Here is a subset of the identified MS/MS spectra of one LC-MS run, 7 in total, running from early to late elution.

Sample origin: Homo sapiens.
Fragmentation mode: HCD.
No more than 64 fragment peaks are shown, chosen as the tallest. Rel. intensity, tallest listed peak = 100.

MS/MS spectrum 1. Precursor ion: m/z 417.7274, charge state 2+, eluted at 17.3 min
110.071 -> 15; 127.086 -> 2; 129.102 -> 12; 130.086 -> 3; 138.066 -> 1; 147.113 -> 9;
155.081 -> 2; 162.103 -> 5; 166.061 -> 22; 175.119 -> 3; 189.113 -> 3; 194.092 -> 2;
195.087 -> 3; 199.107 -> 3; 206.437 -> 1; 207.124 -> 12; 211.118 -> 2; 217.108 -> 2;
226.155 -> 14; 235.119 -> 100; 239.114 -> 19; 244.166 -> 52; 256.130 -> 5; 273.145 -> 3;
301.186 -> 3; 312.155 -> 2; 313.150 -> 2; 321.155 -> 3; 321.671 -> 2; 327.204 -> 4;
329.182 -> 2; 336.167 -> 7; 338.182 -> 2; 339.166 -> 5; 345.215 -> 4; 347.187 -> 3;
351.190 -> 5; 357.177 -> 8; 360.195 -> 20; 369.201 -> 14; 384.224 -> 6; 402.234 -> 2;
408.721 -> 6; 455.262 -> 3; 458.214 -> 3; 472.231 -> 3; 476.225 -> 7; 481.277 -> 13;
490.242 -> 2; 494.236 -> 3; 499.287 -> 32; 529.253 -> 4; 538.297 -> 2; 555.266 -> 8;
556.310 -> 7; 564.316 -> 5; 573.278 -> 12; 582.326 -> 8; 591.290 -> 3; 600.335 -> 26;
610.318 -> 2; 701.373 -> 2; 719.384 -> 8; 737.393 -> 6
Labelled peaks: y1+ at 147.113, y2+ at 244.166, y3+ at 345.215, y4+ at 402.234, y5+ at 499.287, y6+ at 600.335, y7+ at 737.393, y7++ at 369.201, b2+ at 235.119, b3+ at 336.167, b5+ at 490.242, b6+ at 591.290, y1-H2O+ at 129.102, y1-NH3+ at 130.086, y2-H2O+ at 226.155, y3-H2O+ at 327.204, y4-H2O+ at 384.224, y5-H2O+ at 481.277, y6-H2O+ at 582.326, y7-H2O+ at 719.384, y7-H2O++ at 360.195, b2-H2O+ at 217.108, b5-H2O+ at 472.231, b6-H2O+ at 573.278, a2+ at 207.124, parent-H2O++ at 408.721, internal PG-CO at 127.086, internal PG at 155.081, internal TP at 199.107, internal HT-CO at 211.118, internal HT at 239.114, internal TPG at 256.130, internal TPGT at 357.177, immonium H at 110.071
Top candidate: PHTPGTPK
Match confidence: very strong
Other contenders: none
PTMs: none
Precursor error: +0.8 ppm
Share of listed intensity explained: 79%
From protein: Microtubule-associated protein 2 (MAP2, P11137)
Protein positions: 1626-1633
Measured neutral mass: 833.440 Da

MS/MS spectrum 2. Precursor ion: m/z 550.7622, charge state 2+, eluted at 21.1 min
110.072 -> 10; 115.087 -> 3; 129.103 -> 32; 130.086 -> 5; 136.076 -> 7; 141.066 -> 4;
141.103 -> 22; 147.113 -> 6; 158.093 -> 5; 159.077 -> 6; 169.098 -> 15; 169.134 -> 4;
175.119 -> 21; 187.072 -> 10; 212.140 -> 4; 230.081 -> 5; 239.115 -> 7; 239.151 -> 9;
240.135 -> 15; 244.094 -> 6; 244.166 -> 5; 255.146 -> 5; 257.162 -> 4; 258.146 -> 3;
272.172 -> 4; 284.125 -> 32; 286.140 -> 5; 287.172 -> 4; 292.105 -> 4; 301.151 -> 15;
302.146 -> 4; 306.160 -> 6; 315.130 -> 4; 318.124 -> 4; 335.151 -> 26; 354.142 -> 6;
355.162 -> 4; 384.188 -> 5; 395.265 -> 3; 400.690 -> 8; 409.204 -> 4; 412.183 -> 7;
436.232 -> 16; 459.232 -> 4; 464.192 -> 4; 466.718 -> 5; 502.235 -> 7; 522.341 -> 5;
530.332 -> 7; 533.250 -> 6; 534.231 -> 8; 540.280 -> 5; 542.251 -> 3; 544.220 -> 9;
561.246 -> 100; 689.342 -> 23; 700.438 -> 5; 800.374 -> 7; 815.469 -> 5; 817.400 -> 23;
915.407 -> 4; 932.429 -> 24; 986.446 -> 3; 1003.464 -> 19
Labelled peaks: y1+ at 175.119, y2+ at 335.151, y3+ at 464.192, y4+ at 561.246, y5+ at 689.342, y6+ at 817.400, y6++ at 409.204, y7+ at 932.429, y7++ at 466.718, y8+ at 1003.464, y8++ at 502.235, b2+ at 169.098, b3+ at 284.125, b4+ at 412.183, b5+ at 540.280, y1-NH3+ at 158.093, y2-NH3+ at 318.124, y4-NH3+ at 544.220, y6-NH3+ at 800.374, y6-NH3++ at 400.690, y7-NH3+ at 915.407, y8-NH3+ at 986.446, a2+ at 141.103, a4+ at 384.188, parent-NH3++ at 542.251, internal AD-CO at 159.077, internal AD at 187.072, internal DQ at 244.094, internal QK at 257.162, internal ADQ at 315.130
Top candidate: PADQKPEC[Carbamidomethyl]R
Match confidence: very strong
Other contenders: none
PTMs: carbamidomethylation on C8
Precursor error: +1.6 ppm
Share of listed intensity explained: 64%
From protein: Alpha-ketoglutarate-dependent dioxygenase FTO (FTO, Q9C0B1)
Protein positions: 465-473
Measured neutral mass: 1099.510 Da

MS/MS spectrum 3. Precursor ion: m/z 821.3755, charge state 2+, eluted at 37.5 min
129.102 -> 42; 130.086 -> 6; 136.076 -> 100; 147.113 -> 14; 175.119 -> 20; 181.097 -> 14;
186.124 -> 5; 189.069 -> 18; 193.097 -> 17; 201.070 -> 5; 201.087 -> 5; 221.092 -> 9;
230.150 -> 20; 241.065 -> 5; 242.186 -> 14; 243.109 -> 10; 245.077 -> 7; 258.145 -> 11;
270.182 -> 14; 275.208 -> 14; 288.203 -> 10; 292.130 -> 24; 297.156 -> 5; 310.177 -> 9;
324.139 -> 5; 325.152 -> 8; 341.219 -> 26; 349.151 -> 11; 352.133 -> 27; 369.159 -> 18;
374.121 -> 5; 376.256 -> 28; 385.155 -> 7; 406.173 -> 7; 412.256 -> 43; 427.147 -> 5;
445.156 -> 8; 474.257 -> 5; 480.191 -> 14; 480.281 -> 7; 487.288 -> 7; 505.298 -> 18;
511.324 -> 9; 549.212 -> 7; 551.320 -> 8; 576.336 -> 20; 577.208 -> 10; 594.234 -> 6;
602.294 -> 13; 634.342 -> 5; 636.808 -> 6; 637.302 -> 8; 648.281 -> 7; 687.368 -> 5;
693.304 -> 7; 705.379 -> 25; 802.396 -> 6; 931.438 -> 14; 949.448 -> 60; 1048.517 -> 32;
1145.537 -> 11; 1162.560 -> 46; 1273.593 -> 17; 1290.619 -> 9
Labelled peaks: y1+ at 147.113, y2+ at 275.208, y3+ at 376.256, y4+ at 505.298, y5+ at 576.336, y6+ at 705.379, y8+ at 949.448, y9+ at 1048.517, y10+ at 1162.560, y11+ at 1290.619, b2+ at 189.069, b3+ at 352.133, b4+ at 480.191, b5+ at 594.234, b6+ at 693.304, y1-H2O+ at 129.102, y1-NH3+ at 130.086, y4-H2O+ at 487.288, y6-H2O+ at 687.368, y7-H2O+ at 802.396, y8-H2O+ at 931.438, y10-NH3+ at 1145.537, y11-NH3+ at 1273.593, y11-H2O++ at 636.808, y11-NH3++ at 637.302, b5-NH3+ at 577.208, a3+ at 324.139, internal GY-CO at 193.097, internal EA at 201.087, internal GY at 221.092, internal TK at 230.150, internal QN at 243.109, internal ED at 245.077, internal YQ at 292.130, internal GYQ at 349.151, internal EDE at 374.121, internal YQN at 406.173, internal EDEA at 445.156, immonium Y at 136.076
Top candidate: MGYQNVEDEAETKK
Match confidence: very strong
Other contenders: none
PTMs: none
Precursor error: +0.8 ppm
Share of listed intensity explained: 71%
From protein: Paralemmin-1 (PALM, O75781)
Protein positions: 303-316
Measured neutral mass: 1640.736 Da

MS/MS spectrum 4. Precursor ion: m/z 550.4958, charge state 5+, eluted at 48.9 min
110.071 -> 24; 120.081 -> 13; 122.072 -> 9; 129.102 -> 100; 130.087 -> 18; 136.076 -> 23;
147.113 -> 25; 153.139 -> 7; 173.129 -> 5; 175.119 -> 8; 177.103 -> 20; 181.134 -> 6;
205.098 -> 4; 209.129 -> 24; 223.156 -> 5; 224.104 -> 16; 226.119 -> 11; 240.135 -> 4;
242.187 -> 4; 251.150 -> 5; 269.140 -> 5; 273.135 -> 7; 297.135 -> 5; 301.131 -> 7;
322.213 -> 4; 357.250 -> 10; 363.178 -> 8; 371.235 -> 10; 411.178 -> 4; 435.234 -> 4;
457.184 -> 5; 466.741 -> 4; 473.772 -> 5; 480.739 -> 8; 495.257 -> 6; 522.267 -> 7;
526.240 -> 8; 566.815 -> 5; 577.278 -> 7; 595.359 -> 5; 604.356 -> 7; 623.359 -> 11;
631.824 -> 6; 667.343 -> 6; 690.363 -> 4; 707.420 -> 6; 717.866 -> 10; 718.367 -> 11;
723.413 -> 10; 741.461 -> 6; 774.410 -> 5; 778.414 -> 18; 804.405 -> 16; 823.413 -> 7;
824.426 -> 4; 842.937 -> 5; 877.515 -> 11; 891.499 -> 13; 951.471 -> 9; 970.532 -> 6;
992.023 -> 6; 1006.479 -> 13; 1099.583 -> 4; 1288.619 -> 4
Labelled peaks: y1+ at 147.113, y3+ at 357.250, y6+ at 741.461, y6++ at 371.235, y8+ at 970.532, y9+ at 1099.583, y10++ at 631.824, y11++ at 667.343, y12++ at 717.866, y13++ at 774.410, y14++ at 842.937, b2+ at 242.187, b5+ at 604.356, y1-H2O+ at 129.102, y1-NH3+ at 130.087, b3-NH3+ at 322.213, internal PQH at 363.178, internal PSIH at 435.234, internal PQHY at 526.240, immonium H at 110.071, immonium Y at 136.076, y12++ iso1 at 718.367
Top candidate: IKPQHYPSIHITAYENDERVPLK
Match confidence: very strong
Other contenders: none
PTMs: none
Precursor error: +1.1 ppm
Share of listed intensity explained: 46%
From protein: Prolyl endopeptidase-like (PREPL, Q4J6C6)
Protein positions: 629-651
Measured neutral mass: 2747.443 Da

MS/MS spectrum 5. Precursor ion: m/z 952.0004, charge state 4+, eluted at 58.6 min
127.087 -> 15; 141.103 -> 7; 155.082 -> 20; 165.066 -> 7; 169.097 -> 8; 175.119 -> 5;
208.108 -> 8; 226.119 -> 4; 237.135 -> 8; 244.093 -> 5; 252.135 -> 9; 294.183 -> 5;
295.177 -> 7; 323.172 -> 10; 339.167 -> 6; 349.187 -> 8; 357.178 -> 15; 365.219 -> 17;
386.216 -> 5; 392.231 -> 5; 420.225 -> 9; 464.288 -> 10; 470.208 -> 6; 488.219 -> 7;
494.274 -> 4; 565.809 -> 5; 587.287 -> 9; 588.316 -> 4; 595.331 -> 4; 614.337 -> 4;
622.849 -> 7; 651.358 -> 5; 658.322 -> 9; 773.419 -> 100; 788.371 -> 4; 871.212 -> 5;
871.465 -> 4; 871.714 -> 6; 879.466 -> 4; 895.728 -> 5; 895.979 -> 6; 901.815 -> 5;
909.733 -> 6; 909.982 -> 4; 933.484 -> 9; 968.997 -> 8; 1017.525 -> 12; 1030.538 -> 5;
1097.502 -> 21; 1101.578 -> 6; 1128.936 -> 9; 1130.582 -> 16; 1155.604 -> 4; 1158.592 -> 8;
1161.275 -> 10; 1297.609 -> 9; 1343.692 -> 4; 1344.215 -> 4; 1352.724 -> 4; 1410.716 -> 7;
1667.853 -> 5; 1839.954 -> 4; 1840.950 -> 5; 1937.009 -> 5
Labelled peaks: y1+ at 175.119, y3+ at 386.216, y11++ at 622.849, y12++ at 651.358, y14++ at 773.419, y16++ at 879.466, y26+++ at 901.815, y35+++ at 1128.936, y36+++ at 1161.275, y38++++ at 909.733, b2+ at 169.097, b3+ at 226.119, b4+ at 323.172, b5+ at 420.225, b7+ at 588.316, b13+ at 1030.538, b14+ at 1101.578, y10-NH3++ at 565.809, y11-NH3++ at 614.337, y26-NH3++ at 1343.692, b3-H2O+ at 208.108, a2+ at 141.103, a4+ at 295.177, a5+ at 392.231, internal PGP at 252.135, internal PPV at 294.183, internal PGPP at 349.187, internal APPV at 365.219, y38++++ iso1 at 909.982
Top candidate: APGPPPAGSALGGAPPVPSRPGASPDPFGPPPQVPSRPNR with an M+1 precursor
Match confidence: strong
Other contenders: none
PTMs: none
Share of listed intensity explained: 51%
From protein: Dynamin-1 (DNM1, Q05193)
Protein positions: 799-838
Measured neutral mass: 3803.972 Da (M+1 peak)

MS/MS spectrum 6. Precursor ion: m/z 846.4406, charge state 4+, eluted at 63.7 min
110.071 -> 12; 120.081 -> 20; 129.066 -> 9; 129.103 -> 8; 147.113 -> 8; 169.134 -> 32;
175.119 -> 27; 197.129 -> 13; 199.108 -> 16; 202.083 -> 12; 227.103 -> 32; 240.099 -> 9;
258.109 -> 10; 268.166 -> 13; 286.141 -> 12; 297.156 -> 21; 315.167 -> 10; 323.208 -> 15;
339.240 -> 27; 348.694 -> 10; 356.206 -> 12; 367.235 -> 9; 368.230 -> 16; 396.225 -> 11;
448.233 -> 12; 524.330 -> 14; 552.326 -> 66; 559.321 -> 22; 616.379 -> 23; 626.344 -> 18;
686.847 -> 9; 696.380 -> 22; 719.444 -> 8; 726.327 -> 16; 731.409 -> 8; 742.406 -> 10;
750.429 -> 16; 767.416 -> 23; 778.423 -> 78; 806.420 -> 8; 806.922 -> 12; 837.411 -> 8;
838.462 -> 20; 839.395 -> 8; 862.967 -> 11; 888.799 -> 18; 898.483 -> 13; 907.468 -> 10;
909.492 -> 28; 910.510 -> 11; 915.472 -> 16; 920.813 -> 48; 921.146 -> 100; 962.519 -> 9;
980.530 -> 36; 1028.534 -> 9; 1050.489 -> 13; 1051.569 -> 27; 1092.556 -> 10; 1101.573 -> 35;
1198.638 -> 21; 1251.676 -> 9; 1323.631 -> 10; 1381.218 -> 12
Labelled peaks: y1+ at 175.119, y5+ at 559.321, y6+ at 696.380, y6++ at 348.694, y7+ at 767.416, y8+ at 838.462, y9+ at 909.492, y10+ at 980.530, y11+ at 1051.569, y12+ at 1198.638, b4+ at 356.206, b6+ at 552.326, b8+ at 778.423, b17++ at 907.468, b19++ at 1028.534, b20++ at 1092.556, y10-H2O+ at 962.519, a6+ at 524.330, a8+ at 750.429, internal APV at 268.166, internal STP at 286.141, internal AGAP at 297.156, internal PPK at 323.208, immonium H at 110.071, immonium F at 120.081
Top candidate: RAGAPVPEPPKEEQQQALEQFAAAAAHSTPVR with an M+1 precursor
Match confidence: strong
Other contenders: none
PTMs: none
Share of listed intensity explained: 46%
From protein: Band 4.1-like protein 3 (EPB41L3, Q9Y2J2)
Protein positions: 28-59
Measured neutral mass: 3381.733 Da (M+1 peak)

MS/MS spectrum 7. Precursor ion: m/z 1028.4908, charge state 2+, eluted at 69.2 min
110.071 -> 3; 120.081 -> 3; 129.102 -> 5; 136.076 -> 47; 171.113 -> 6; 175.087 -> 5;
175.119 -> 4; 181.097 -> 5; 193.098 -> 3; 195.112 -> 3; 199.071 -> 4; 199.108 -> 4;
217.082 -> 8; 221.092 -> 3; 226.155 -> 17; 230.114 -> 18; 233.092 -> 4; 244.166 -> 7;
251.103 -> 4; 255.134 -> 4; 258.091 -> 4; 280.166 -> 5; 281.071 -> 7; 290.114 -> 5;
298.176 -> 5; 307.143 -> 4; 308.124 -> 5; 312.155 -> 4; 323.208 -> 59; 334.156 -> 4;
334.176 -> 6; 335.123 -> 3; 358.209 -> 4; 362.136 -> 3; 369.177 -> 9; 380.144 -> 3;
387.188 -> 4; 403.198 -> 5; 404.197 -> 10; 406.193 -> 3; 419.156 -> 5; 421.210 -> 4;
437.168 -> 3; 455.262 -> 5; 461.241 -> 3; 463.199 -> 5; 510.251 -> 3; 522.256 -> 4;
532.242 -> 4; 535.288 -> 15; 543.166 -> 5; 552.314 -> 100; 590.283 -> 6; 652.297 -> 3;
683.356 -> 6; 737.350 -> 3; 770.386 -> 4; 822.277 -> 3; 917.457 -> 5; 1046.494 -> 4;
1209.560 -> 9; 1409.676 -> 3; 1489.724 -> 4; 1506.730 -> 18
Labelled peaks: y2+ at 230.114, y3+ at 358.209, y4+ at 455.262, y5+ at 552.314, y6+ at 683.356, y7+ at 770.386, y8+ at 917.457, y9+ at 1046.494, y10+ at 1209.560, y12+ at 1409.676, y13+ at 1506.730, b2+ at 171.113, b3+ at 334.176, b4+ at 421.210, y5-NH3+ at 535.288, b4-H2O+ at 403.198, b5-H2O+ at 532.242, internal PT-H2O at 181.097, internal GY-CO at 193.098, internal PP at 195.112, internal SE-H2O at 199.071, internal PT at 199.108, internal SE at 217.082, internal GY at 221.092, internal PK at 226.155, internal YS-H2O at 233.092, internal YS at 251.103, internal PTV-H2O at 280.166, internal GYS-H2O at 290.114, internal PTV at 298.176, internal GYS at 308.124, internal PPK at 323.208, internal YSE-H2O at 362.136, internal YSE at 380.144, internal GYSE at 437.168, internal PTVY at 461.241, internal FSMP at 463.199, internal PTVYE at 590.283, internal PTVYEF at 737.350, immonium F at 120.081, immonium Y at 136.076
Top candidate: LGYSEPTVYEFSMPPKPN
Match confidence: very strong
Other contenders: none
PTMs: none
Precursor error: +0.5 ppm
Share of listed intensity explained: 80%
From protein: Neural cell adhesion molecule 2 (NCAM2, O15394)
Protein positions: 672-689
Measured neutral mass: 2054.967 Da